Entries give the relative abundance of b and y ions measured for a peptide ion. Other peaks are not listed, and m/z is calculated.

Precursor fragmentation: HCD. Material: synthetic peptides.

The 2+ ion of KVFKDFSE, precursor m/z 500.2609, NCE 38
148.060(100) y1+,
228.171(16) b2+,
235.092(100) y2+,
375.239(21) b3+,
503.334(11) b4+,
618.361(11) b5+,
625.283(84) y5+,
772.351(74) y6+,
871.420(32) y7+

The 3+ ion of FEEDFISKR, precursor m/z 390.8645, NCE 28
175.119(18) y1+,
195.627(3) y3++,
252.169(4) y4++,
277.118(14) b2+,
303.214(9) y2+,
325.703(24) y5++,
383.216(15) y6++,
390.246(100) y3+,
406.161(2) b3+,
447.738(29) y7++,
503.330(38) y4+,
512.259(29) y8++,
521.188(9) b4+,
650.398(20) y5+,
668.256(2) b5+,
765.425(24) y6+,
894.468(2) y7+

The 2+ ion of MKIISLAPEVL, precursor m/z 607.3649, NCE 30
132.102(48) y1+,
231.170(46) y2+,
260.143(15) b2+,
373.227(18) b3+,
427.762(6) b8++,
457.266(83) y4+,
486.311(28) b4+,
492.283(7) b9++,
528.303(27) y5+,
573.343(14) b5+,
686.427(27) b6+,
757.464(95) b7+,
854.517(6) b8+,
983.559(100) b9+,
1082.628(22) b10+

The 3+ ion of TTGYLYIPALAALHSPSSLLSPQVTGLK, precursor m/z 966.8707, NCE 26
203.103(9) b2+,
260.124(10) b3+,
418.266(3) y4+,
423.187(12) b4+,
536.271(13) b5+,
699.335(12) b6+,
742.446(9) y7+,
775.930(4) y15++,
812.419(4) b7+,
829.478(6) y8+,
903.510(4) y18++,
942.562(4) y9+,
1035.567(7) b20++,
1044.097(100) y21++,
1100.639(25) y22++,
1127.609(3) b22++,
1182.170(46) y23++,
1238.712(25) y24++,
1326.763(13) y13+,
1348.751(4) b13+,
1413.795(6) y14+,
1550.854(7) y15+

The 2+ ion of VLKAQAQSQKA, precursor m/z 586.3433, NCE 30
213.160(17) b2+,
218.150(24) y2+,
341.255(5) b3+,
346.208(2) y3+,
370.227(2) b7++,
412.292(20) b4+,
433.241(13) y4+,
480.267(100) y9++,
536.809(29) y10++,
540.350(10) b5+,
541.819(8) b10++,
561.299(7) y5+,
611.388(8) b6+,
632.336(18) y6+,
739.446(8) b7+,
760.395(23) y7+,
826.478(4) b8+,
831.432(70) y8+,
954.537(17) b9+,
959.527(49) y9+,
1072.611(3) y10+

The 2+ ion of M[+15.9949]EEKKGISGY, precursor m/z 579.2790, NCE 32
182.081(100) y1+,
239.103(65) y2+,
277.085(40) b2+,
326.135(56) y3+,
376.719(1) y7++,
406.128(31) b3+,
416.715(7) b7++,
439.219(4) y4+,
441.240(12) y8++,
460.231(21) b8++,
488.742(24) b9++,
496.240(7) y5+,
505.761(10) y9++,
624.335(31) y6+,
662.318(12) b5+,
719.339(11) b6+,
752.430(50) y7+,
832.423(45) b7+,
881.473(62) y8+,
919.455(11) b8+,
976.477(7) b9+,
1010.515(19) y9+

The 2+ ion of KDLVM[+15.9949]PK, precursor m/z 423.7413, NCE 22
147.113(4) y1+,
244.129(6) b2+,
244.166(14) y2+,
391.201(16) y3+,
456.282(3) b4+,
490.269(11) y4+,
603.353(32) y5+,
718.380(100) y6+

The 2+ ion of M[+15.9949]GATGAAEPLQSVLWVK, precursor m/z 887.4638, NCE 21
205.064(24) b2+,
276.101(18) b3+,
377.149(23) b4+,
432.261(18) y3+,
505.208(29) b6+,
576.245(15) b7+,
705.287(51) b8+,
785.435(13) y15++,
1069.641(100) y9+,
1198.683(45) y10+,
1269.720(40) y11+,
1340.757(13) y12+,
1342.667(14) b14+,
1397.779(35) y13+,
1498.826(31) y14+

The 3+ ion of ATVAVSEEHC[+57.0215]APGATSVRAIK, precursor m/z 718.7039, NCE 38
147.113(6) y1+,
173.092(22) b2+,
272.160(18) b3+,
343.198(20) b4+,
487.335(4) y4+,
500.301(8) y10++,
586.404(3) y5+,
673.436(11) y6+,
684.364(16) y13++,
748.886(5) y14++,
774.483(16) y7+,
845.520(6) y8+,
856.923(21) y16++,
902.542(17) y9+,
906.457(13) y17++,
941.976(17) y18++,
991.510(7) y19++,
999.595(100) y10+,
1070.632(40) y11+,
1084.473(3) b10+,
1155.510(1) b11+,
1230.662(30) y12+,
1367.721(7) y13+